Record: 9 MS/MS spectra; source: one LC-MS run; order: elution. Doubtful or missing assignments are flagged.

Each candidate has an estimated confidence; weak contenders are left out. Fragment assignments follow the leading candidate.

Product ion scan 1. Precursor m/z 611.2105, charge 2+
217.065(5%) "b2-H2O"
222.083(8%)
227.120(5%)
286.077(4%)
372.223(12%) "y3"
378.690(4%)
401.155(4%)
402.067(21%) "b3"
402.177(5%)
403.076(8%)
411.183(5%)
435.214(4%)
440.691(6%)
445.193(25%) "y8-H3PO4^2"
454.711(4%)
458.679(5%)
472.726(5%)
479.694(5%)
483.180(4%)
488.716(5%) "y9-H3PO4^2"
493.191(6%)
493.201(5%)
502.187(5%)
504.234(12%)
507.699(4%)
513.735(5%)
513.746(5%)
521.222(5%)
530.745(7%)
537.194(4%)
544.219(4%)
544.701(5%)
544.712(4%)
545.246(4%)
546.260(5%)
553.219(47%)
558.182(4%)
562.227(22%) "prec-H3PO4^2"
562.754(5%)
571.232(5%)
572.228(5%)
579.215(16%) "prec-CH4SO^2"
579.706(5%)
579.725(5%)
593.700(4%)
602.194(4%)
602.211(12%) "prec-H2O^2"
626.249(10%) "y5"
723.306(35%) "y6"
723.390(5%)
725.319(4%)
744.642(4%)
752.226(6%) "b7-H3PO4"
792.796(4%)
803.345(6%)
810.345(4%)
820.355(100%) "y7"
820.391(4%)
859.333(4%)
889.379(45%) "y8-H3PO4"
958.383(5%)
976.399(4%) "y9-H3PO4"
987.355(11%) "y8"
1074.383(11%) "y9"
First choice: M(ox)SS(ph)PPSS(ph)PQK, probability 85%; M(ox)SS(ph)PPS(ph)SPQK, probability 10%
Residues the ladder does not order: S6-S7, P8-K10

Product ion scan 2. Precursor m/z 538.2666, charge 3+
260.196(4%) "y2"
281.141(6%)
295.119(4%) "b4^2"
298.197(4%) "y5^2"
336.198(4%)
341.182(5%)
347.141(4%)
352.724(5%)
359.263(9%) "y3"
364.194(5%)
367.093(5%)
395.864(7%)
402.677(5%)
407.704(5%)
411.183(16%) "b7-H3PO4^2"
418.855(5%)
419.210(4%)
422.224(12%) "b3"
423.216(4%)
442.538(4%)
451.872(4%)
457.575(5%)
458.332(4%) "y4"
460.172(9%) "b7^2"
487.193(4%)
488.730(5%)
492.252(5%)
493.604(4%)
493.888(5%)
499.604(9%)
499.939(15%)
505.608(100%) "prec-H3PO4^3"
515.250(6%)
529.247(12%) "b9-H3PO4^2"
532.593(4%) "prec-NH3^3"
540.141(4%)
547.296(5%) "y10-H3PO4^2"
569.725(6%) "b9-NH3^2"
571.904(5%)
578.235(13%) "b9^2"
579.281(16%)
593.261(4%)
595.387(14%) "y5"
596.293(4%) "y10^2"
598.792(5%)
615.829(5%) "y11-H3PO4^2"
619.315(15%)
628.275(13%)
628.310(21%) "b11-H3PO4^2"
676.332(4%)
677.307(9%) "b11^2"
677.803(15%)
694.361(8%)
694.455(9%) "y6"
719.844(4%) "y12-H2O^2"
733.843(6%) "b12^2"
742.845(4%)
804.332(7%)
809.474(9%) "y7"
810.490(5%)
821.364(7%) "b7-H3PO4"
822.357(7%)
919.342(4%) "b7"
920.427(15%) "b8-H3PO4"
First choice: RQHS(ph)SQDVHVVLK, probability 70%; RQHSS(ph)QDVHVVLK, probability 25%

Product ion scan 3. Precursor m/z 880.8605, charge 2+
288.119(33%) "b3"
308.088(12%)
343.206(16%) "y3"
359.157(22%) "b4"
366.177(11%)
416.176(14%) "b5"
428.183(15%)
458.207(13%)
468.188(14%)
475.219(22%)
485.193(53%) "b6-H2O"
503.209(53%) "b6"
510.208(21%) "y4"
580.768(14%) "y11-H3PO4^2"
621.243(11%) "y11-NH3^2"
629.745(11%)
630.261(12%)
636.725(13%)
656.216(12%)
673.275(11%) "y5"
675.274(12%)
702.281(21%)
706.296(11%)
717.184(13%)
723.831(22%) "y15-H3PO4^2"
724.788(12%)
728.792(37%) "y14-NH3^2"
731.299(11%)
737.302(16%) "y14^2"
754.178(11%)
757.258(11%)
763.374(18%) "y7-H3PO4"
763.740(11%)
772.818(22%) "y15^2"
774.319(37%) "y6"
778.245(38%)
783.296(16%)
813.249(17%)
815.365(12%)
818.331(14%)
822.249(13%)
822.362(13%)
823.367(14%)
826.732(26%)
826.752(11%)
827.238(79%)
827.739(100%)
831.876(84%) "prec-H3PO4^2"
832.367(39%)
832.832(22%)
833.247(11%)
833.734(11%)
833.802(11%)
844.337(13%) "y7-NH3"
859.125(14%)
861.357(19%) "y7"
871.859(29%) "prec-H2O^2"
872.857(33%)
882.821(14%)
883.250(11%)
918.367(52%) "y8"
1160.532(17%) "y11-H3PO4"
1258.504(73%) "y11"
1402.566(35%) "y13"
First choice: SEAAGSPDQGSTYS(ph)PAR, probability 98%
Residues the ladder does not order: S1-E2, P7-Q9, P15-R17

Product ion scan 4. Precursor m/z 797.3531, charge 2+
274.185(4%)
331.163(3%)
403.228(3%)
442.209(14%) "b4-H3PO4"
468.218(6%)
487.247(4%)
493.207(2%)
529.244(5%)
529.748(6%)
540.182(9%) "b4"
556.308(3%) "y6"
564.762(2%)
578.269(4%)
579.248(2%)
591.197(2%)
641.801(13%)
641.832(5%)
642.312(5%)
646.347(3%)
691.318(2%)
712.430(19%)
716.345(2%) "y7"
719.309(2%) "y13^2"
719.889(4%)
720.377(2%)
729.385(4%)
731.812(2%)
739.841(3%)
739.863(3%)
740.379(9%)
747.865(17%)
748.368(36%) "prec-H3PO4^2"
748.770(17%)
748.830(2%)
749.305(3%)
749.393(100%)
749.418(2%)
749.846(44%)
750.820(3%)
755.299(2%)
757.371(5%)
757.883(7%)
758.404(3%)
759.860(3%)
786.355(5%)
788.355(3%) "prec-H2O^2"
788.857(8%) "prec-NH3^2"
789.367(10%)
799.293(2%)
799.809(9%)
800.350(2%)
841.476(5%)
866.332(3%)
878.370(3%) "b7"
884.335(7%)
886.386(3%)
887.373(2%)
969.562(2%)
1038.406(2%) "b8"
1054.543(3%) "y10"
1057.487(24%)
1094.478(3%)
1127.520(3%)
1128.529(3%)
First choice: RSS(ph)EPQLC(cam)PGSAPK, probability 55%; RS(ph)SEPQLC(cam)PGSAPK, probability 35%

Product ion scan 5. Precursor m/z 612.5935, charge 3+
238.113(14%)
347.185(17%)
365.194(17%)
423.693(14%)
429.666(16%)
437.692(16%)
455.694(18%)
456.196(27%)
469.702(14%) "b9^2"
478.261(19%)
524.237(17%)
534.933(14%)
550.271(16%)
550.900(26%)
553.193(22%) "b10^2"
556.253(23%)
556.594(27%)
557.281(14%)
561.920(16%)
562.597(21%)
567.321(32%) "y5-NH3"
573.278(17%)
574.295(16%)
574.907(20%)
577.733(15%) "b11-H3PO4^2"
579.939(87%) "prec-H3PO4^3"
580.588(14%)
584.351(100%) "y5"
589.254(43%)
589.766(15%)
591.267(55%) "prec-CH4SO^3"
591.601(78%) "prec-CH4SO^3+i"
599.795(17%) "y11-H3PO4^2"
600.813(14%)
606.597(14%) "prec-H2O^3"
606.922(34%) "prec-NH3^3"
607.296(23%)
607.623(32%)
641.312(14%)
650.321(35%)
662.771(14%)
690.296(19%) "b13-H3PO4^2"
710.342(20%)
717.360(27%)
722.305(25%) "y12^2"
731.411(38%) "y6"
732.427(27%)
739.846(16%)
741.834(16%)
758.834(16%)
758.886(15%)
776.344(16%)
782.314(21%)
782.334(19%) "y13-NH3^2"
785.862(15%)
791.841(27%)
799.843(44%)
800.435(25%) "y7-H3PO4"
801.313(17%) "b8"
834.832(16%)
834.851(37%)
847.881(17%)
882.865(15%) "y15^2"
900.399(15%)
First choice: APSHM(ox)SSSHS(ph)FPQLAR, probability 45%; APSHM(ox)S(ph)SSHSFPQLAR, probability 20%; APSHM(ox)SS(ph)SHSFPQLAR, probability 15%; APSHM(ox)SSS(ph)HSFPQLAR, probability 15%

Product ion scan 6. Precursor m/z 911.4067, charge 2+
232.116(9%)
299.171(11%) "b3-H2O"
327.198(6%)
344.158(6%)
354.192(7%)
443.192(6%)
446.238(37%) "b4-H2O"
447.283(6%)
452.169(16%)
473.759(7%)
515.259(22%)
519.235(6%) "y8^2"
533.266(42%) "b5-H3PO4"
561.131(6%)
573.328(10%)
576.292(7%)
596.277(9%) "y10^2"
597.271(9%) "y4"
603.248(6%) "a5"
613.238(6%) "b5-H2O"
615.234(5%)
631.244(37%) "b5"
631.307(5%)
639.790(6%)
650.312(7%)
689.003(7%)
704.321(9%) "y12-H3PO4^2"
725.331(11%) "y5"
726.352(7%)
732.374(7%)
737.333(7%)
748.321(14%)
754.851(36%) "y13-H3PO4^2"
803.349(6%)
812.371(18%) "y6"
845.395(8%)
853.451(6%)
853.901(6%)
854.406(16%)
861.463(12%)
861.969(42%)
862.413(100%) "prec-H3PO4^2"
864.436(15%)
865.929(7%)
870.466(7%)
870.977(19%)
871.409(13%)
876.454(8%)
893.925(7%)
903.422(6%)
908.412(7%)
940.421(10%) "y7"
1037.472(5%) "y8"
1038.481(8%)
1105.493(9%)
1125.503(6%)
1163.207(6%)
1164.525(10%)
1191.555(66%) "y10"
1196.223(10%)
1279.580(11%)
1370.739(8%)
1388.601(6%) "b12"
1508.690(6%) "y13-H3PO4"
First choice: SKTFS(ph)PGPQSQYVC(cam)R, probability 90%; SKT(ph)FSPGPQSQYVC(cam)R, probability 5%
Residues the ladder does not order: S1-S5, P6-G7, V13-R15

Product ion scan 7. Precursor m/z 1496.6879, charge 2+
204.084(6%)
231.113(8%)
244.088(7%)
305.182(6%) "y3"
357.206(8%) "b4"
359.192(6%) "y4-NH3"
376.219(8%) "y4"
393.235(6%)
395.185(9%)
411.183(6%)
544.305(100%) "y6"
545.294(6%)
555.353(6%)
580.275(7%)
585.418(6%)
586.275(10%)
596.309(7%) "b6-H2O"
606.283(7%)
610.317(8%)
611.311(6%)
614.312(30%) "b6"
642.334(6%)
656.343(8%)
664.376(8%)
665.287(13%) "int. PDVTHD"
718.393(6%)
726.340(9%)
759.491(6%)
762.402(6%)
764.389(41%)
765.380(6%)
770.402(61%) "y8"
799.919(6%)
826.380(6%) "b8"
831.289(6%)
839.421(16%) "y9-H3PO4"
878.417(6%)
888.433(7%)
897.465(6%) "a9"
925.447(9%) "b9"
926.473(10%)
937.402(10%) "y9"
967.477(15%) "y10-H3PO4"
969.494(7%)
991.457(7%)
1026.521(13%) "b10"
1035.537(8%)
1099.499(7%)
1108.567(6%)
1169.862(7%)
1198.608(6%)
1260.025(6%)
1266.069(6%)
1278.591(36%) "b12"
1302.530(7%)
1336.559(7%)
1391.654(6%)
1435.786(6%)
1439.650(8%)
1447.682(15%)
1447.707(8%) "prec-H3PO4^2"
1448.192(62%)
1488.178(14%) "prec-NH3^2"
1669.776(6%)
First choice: LSVGEQPDVTHDPYEFLQS(ph)PEPAASAK, probability 90%
Residues the ladder does not order: L1-G4, E5-Q6, P7-D8, H11-D12, P13-Q18, P20-E21, P22-A23, S25-K27

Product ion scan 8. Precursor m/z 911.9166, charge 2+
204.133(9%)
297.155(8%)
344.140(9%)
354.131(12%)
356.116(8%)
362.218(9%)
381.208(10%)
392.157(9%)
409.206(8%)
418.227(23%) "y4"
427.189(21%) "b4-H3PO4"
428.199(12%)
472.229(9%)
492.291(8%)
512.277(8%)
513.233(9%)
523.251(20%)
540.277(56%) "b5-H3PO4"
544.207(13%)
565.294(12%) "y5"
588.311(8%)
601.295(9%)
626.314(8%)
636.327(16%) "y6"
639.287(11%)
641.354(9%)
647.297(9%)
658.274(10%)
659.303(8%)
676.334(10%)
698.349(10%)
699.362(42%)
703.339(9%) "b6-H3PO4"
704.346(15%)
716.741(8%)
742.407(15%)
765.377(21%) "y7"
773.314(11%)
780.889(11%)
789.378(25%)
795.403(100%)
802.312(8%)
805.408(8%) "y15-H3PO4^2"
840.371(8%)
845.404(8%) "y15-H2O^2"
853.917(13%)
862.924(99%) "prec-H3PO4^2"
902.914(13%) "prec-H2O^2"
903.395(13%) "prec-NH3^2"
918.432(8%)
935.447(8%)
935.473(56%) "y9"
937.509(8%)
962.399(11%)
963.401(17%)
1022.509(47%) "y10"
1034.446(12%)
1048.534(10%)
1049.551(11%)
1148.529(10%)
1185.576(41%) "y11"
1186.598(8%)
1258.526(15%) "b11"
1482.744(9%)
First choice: DKNS(ph)IYSGLEAFGDVK, probability 99%
Residues the ladder does not order: D1-I5, G8-L9, G13-K16

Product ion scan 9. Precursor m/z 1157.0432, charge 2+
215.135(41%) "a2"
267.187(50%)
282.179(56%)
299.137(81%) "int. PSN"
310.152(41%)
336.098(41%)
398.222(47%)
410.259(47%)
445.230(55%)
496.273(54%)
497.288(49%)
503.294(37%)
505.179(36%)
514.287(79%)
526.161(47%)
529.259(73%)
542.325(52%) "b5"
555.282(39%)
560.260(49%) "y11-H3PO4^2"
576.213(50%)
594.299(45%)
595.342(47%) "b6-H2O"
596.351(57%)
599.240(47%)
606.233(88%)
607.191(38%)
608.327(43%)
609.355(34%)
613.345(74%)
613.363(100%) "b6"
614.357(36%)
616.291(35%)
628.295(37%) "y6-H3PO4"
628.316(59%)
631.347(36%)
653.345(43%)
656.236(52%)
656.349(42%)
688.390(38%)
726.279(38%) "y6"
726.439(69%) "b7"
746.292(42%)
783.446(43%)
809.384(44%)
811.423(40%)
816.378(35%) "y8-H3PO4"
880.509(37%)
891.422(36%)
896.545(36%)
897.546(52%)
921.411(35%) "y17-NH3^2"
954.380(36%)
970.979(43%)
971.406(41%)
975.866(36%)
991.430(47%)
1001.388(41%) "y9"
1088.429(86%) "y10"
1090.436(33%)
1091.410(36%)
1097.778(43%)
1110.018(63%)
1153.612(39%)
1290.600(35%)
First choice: ELLVSALQELESSTSNS(ph)PSNK, probability 45%; ELLVSALQELESSTSNSPS(ph)NK, probability 30%; another sequence or form, probability 25%

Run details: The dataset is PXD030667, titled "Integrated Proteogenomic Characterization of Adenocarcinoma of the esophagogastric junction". Taxon: Homo sapiens. Tissue ground in liquid nitrogen, Triton X-100 lysis, TCA precipitation, trypsin digestion; IMAC phosphopeptide enrichment for phosphoproteome; nanoElute nanoLC on 25 cm C18 column, timsTOF Pro in PASEF mode. Proteolytic enzyme: trypsin.